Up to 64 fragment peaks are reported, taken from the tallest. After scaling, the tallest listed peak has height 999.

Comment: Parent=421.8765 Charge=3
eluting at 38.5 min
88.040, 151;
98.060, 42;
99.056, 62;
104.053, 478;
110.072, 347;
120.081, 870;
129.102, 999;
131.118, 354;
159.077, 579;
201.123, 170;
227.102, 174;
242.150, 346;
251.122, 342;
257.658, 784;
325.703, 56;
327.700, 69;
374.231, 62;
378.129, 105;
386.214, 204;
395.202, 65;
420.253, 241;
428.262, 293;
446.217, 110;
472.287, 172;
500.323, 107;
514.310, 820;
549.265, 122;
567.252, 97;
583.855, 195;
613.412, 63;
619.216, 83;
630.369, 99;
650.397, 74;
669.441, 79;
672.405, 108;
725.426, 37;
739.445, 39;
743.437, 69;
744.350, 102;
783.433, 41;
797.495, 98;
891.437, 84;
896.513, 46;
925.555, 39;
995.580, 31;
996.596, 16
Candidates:
- LQMFDDPRNK [fairly confident, 90%]
Modifications: none | Calculated mass: 1262.6078 Da | Precursor mass error: -0.1 ppm | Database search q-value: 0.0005 | Observed mass: 1262.608 Da | Order not shown by the fragments: L1-Q2, P7-K10
Assigned peaks:
88.040, 151 = imm D;
98.060, 42 = ?;
99.056, 62 = ?;
104.053, 478 = imm M;
110.072, 347 = ?;
120.081, 870 = imm F;
129.102, 999 = y1-H2O;
131.118, 354 = ?;
159.077, 579 = ?;
201.123, 170 = ?;
227.102, 174 = ?;
242.150, 346 = b2;
251.122, 342 = ?;
257.658, 784 = y4++;
325.703, 56 = ?;
327.700, 69 = ?;
374.231, 62 = ?;
378.129, 105 = int(FDD);
386.214, 204 = ?;
395.202, 65 = ?;
420.253, 241 = ?;
428.262, 293 = ?;
446.217, 110 = y7++;
472.287, 172 = ?;
500.323, 107 = ?;
514.310, 820 = y4;
549.265, 122 = ?;
567.252, 97 = y9-NH3++;
583.855, 195 = ?;
613.412, 63 = ?;
619.216, 83 = ?;
630.369, 99 = ?;
650.397, 74 = ?;
669.441, 79 = ?;
672.405, 108 = ?;
725.426, 37 = ?;
739.445, 39 = ?;
743.437, 69 = ?;
744.350, 102 = y6;
783.433, 41 = ?;
797.495, 98 = ?;
891.437, 84 = y7;
896.513, 46 = ?;
925.555, 39 = ?;
995.580, 31 = ?;
996.596, 16 = ?

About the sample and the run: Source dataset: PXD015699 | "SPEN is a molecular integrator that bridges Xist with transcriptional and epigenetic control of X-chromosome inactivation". Sample from Mus musculus. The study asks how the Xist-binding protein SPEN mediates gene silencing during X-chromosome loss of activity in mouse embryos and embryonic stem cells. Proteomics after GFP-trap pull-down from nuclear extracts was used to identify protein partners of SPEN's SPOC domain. Experimental condition: material: nuclear extract; extract: GFP-trap immunoprecipitate. Protein digestion was performed with trypsin. Run on Q Exactive HF-X, fragmented with HCD.